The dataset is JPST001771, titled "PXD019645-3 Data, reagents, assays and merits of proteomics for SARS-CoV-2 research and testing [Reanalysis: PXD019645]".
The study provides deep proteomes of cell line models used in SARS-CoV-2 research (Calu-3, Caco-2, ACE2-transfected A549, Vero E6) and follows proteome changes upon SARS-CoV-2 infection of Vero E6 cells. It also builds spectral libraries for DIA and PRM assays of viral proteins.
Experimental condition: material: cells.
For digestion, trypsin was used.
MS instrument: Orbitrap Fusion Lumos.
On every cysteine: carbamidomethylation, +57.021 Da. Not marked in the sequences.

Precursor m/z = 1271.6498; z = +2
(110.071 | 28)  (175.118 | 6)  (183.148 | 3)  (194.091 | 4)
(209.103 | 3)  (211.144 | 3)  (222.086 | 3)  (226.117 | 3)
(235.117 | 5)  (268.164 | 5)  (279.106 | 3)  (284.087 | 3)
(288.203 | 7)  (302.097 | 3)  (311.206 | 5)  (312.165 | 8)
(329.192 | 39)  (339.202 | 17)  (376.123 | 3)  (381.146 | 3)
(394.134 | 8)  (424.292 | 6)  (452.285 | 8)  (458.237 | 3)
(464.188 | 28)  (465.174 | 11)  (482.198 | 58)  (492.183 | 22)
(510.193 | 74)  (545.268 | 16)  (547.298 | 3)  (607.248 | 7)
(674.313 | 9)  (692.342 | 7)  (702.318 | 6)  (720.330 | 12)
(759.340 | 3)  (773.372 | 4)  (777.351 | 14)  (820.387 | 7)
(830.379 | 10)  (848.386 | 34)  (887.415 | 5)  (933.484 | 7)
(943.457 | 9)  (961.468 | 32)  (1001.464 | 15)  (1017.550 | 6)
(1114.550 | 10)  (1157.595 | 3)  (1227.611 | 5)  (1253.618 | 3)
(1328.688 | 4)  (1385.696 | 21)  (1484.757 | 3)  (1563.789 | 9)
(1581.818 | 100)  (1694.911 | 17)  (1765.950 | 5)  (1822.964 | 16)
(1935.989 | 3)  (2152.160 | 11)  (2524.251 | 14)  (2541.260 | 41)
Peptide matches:
1) EGDAHPLGALPVGTLINNVESEPGR - confident, 99%
Mods: none
Monoisotopic mass: 2541.2823 Da
Error: +1.1 ppm
Share of listed intensity explained: 79%
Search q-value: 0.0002
Ions assigned: 175.12 = y1+ +R; 329.19 = y3+ +PG; 458.24 = y4+ +E; 545.27 = y5+ +S; 674.31 = y6+ +E; 773.37 = y7+ +V; 887.42 = y8+ +N; 1001.46 = y9+ +N; 1114.55 = y10+ +I; 1227.61 = y11+ +L; 1328.69 = y12+ +T; 1385.70 = y13+ +G; 1484.76 = y14+ +V; 1581.82 = y15+ +P; 1694.91 = y16+ +L; 1765.95 = y17+ +A; 1822.96 = y18+ +G; 302.10 = b3+ +EGD; 510.19 = b5+ +AH; 607.25 = b6+ +P; 720.33 = b7+ +L; 777.35 = b8+ +G; 848.39 = b9+ +A; 961.47 = b10+ +L; 1157.60 = b12+ +PV; 312.17 = y3-NH3+; 1563.79 = y15-H2O+; 2152.16 = y21-H2O+; 284.09 = b3-H2O+; 492.18 = b5-H2O+; 702.32 = b7-H2O+; 759.34 = b8-H2O+; 830.38 = b9-H2O+; 943.46 = b10-H2O+; 482.20 = a5+; 183.15 = PL-CO internal; 209.10 = AH internal; 211.14 = PL internal; 235.12 = HP internal; 268.16 = PLG internal; 339.20 = PLGA internal; 452.29 = PLGAL internal; 110.07 = imm(H)